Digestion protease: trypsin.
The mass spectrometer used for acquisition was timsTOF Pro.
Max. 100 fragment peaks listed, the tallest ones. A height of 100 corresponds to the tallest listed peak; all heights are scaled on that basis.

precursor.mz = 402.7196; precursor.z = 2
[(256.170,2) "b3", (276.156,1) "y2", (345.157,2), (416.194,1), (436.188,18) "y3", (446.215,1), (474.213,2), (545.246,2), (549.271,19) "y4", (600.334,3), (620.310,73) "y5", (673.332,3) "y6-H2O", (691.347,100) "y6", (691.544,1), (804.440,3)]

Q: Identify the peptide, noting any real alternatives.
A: IAALC[+57.0215]EK (confident, 99%)

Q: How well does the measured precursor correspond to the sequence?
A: Theoretical m/z = 402.7178, thus error = +4.4 ppm.